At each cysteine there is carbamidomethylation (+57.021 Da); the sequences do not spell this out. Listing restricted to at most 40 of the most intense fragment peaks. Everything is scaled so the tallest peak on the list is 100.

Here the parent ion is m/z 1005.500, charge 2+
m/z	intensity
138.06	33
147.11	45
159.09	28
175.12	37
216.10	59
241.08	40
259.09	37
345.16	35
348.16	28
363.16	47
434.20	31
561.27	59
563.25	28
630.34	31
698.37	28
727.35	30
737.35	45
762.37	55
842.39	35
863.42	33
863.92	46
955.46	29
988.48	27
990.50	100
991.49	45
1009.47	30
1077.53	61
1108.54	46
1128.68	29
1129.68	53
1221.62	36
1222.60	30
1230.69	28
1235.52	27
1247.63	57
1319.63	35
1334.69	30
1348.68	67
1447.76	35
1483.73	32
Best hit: no confident match
Observed mass: 2008.985 Da

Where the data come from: This sample is of Homo sapiens origin. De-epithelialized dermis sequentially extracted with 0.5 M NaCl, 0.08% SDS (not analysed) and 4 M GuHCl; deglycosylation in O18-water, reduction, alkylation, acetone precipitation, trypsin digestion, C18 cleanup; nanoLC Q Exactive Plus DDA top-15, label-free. Sample conditions: material: dermis (de-epithelialized skin); extract: 0.5 M sodium chloride (loosely bound ECM fraction). enzyme=trypsin.